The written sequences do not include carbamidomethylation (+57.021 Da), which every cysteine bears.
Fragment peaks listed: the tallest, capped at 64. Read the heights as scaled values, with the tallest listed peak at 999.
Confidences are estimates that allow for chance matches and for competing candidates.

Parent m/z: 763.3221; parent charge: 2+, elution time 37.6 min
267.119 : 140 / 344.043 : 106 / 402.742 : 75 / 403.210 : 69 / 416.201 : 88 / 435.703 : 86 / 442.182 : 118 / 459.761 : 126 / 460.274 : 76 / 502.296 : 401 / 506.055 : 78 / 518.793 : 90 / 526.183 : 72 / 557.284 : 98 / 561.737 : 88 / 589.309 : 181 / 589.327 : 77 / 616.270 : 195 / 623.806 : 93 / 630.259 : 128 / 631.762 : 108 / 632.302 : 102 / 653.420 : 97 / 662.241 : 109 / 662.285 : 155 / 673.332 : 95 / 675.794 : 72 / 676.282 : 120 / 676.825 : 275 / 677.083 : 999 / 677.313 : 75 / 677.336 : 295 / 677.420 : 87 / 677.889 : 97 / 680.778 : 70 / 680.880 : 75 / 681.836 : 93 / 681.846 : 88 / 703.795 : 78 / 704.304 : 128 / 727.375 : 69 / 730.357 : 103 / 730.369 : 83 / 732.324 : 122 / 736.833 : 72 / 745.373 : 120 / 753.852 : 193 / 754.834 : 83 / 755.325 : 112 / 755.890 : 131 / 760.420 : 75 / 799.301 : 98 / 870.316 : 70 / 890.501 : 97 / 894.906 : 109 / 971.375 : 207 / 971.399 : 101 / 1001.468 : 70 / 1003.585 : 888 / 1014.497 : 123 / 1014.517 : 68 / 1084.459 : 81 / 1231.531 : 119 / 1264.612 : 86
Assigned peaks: y6 = 662.24; y7 +H = 799.30; y9 +TA = 971.38; y10 +L = 1084.46; y11 +F = 1231.53; y11²⁺ = 616.27; b3 +MYF = 442.18; b8 = 1001.47; b12²⁺ = 703.80; a2 = 267.12; b12²⁺ isotope = 704.30
Best candidate: MYFLTAHHCGMGT
Reliability: 90%
Mods: only the fixed ones; Monoisotopic mass: 1524.6312 Da; Error: -1.0 ppm; Share of listed intensity explained: 15%; Bond coverage: 7 of 12; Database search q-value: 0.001; Protein match: Protease 1 (P15636); Taxon: Achromobacter lyticus; Neutral mass: 1524.630 Da; Termini: one end was not made by the enzyme; Order not shown by the fragments: M1-Y2, T5-A6, C9-G12

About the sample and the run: Sample organism: Candidatus Lokiarchaeum ossiferum. Proteins were cut into peptides with trypsin. MS instrument: timsTOF HT.